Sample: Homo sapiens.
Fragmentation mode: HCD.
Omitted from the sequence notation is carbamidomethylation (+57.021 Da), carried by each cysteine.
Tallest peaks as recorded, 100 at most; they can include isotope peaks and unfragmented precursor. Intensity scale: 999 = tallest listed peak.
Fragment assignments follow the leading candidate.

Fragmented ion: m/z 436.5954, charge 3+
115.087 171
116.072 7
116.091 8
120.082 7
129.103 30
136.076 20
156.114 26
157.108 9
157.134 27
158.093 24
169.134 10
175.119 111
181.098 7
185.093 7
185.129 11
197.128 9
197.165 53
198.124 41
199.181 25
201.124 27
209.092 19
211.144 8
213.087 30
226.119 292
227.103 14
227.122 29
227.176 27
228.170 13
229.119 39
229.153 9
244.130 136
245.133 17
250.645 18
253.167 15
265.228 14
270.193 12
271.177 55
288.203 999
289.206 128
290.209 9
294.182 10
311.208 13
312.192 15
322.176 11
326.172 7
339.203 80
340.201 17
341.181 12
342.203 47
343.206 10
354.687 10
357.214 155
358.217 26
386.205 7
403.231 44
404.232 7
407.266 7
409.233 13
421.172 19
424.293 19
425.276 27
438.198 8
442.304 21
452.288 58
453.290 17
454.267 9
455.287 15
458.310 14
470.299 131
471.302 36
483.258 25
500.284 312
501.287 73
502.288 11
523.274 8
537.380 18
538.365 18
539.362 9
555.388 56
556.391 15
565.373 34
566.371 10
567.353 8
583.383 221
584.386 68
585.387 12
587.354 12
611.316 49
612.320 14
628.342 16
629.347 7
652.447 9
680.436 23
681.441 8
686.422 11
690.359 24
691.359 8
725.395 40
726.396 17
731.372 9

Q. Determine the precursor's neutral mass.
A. Result 1306.764 Da; calc: (m/z − 1.00728) × 3.

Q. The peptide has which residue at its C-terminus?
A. Arginine, i.e. R.

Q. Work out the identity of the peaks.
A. y1+ at 175.119; y2+ at 288.203; y3+ at 403.231; y4+ at 500.284; y4++ at 250.645; y5+ at 628.342; y6+ at 725.395; b2+ at 244.130; b3+ at 357.214; b4+ at 470.299; b5+ at 583.383; b6+ at 680.436; y1-H2O+ at 157.108; y1-NH3+ at 158.093; y2-H2O+ at 270.193; y2-NH3+ at 271.177; y3-NH3+ at 386.205; y4-NH3+ at 483.258; y5-NH3+ at 611.316; y6-NH3++ at 354.687; b2-H2O+ at 226.119; b2-NH3+ at 227.103; b3-H2O+ at 339.203; b4-H2O+ at 452.288; b5-H2O+ at 565.373; a4+ at 442.304; a5+ at 555.388; int PD-CO at 185.093; int LL-CO at 199.181; int DL-CO at 201.124; int LP at 211.144; int PD at 213.087; int LL at 227.176; int DL at 229.119; int PDL at 326.172; int DLL at 342.203; int PQPD at 438.198; int DLLL at 455.287; b2-H2O+ iso1 at 227.122; b2+ iso1 at 245.133; y2+ iso1 at 289.206; y2+ iso2 at 290.209; int DLL iso1 at 343.206; b3+ iso1 at 358.217; y3+ iso1 at 404.232; b4-H2O+ iso1 at 453.290; b4+ iso1 at 471.302; y4+ iso1 at 501.287; y4+ iso2 at 502.288; a5+ iso1 at 556.391; b5+ iso1 at 584.386; b5+ iso2 at 585.387; y5-NH3+ iso1 at 612.320; y5+ iso1 at 629.347; b6+ iso1 at 681.441; y6+ iso1 at 726.396

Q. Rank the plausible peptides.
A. KDLLLPQPDLR 0.99